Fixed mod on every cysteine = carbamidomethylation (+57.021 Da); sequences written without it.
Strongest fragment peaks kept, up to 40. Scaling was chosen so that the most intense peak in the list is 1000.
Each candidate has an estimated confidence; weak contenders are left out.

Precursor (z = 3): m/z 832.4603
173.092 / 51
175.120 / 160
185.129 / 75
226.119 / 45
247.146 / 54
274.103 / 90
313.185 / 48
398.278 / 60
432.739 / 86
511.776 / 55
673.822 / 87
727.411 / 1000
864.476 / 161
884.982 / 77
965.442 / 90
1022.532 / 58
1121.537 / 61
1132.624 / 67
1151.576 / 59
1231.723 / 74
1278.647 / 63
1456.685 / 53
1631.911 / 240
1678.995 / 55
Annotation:
* 727.41 = y_7
* 1631.91 = b_16
* 864.48 = y_8
* 175.12 = y_1
* 432.74 = y_8++
* 884.98 = b_17++
* 185.13 = b_2
* 1231.72 = b_12
* 1151.58 = y_11
* 1022.53 = y_10
* 511.78 = y_10++
* 313.19 = b_4
* 226.12 = internal PQ
Best hit: ALAGLPRPQDLVIESAHPSPLSAR
Posterior probability: 90%
Formula: C110H183N33O33 | Precursor error: -2.6 ppm | Intensity explained: 75% | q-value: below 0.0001 | From protein: Uracil-DNA glycosylase (ung, A1B3Y6) | Stretches of unproven order: A1-L2, A3-G4, L5-V12, S15-A16, P18-A23

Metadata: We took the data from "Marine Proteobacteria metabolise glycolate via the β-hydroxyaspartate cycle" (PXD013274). Derived from Paracoccus denitrificans PD1222. Experimental condition: strain: PD1222; material: cells; time: mid-exponential phase; extract: SDS lysate, tryptic peptides (SP3). The digesting enzyme was trypsin. Mass spectrometer used: Q Exactive.